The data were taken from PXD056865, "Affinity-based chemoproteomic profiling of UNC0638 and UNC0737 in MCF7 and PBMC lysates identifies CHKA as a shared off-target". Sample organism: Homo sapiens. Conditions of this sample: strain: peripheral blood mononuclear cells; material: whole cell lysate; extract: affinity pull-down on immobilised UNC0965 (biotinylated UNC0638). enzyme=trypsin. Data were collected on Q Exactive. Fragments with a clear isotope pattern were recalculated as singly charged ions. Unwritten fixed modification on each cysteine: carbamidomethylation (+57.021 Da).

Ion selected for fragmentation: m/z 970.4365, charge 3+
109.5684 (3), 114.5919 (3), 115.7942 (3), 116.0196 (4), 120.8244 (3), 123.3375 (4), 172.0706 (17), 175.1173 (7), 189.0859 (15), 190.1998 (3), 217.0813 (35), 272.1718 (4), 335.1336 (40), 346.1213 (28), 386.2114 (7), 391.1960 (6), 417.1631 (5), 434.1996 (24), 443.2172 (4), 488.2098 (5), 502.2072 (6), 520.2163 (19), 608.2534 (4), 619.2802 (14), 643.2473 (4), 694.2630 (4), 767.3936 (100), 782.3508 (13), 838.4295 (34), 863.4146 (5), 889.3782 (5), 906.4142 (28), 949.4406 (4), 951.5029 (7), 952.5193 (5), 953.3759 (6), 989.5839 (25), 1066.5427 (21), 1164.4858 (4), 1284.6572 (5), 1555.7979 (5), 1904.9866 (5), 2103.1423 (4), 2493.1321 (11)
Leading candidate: SEEAPAGCGAEGGGPGSGPFADLAPGAVHMR (90%)
Mods: only the fixed ones
Calculated mass: 2908.2868 Da
Share of listed intensity explained: 52%
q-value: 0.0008
From protein: Ribonuclease P protein subunit p25 (RPP25, Q9BUL9)
Position in protein: 9-39
Protein's organism: Homo sapiens
Precursor neutral mass: 2908.288 Da
Fragment matches:
172.0706: GGG internal
175.1173: y1
189.0859: a2
217.0813: b2
346.1213: b3
417.1631: b4
443.2172: y3
767.3936: y7
838.4295: y8
951.5029: y9
1066.5427: y10
1284.6572: y12
2493.1321: y27